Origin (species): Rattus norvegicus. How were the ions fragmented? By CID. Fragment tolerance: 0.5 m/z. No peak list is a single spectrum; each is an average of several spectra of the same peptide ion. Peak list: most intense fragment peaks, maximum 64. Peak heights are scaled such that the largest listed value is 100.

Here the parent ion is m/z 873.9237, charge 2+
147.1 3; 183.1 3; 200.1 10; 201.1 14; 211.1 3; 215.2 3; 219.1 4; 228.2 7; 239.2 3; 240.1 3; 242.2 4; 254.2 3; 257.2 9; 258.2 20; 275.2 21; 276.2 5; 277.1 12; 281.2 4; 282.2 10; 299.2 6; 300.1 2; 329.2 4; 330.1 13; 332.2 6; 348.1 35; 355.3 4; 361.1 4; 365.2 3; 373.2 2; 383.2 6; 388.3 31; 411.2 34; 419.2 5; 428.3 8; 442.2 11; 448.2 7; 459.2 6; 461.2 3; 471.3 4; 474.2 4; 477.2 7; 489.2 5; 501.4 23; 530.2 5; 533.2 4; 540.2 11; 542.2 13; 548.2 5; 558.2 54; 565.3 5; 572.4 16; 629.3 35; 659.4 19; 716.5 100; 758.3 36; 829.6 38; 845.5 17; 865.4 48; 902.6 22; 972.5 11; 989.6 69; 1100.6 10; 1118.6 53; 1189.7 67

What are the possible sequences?
Q[Gln->pyro-Glu]VAEM[Oxidation]AEC[Carbamidomethyl]IGSALIQK
Certainty: almost certain
Other candidates: -

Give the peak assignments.
y1 at 147.1 | a2 at 183.1 | b2 at 211.1 | a3 at 254.2 | y2-H2O at 257.2 | y2-NH3 at 258.2 | y2 at 275.2 | b3 at 282.2 | a4 at 383.2 | y3 at 388.3 | b4 at 411.2 | y4 at 501.4 | a5 at 530.2 | b5-H2O at 540.2 | b5 at 558.2 | y5 at 572.4 | b6 at 629.3 | y6 at 659.4 | y7 at 716.5 | b7 at 758.3 | y8 at 829.6 | y9-NH3 at 972.5 | y9 at 989.6 | y10-H2O at 1100.6 | y10 at 1118.6 | y11 at 1189.7

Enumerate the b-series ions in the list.
b2, b3, b4, b5, b6 and b7.

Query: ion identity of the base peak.
The identity of the m/z 716.5 peak is y7: the last 7 residues (GSALIQK), charge 1+.

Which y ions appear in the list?
y1, y2, y3, y4, y5, y6, y7, y8, y9, y10 and y11.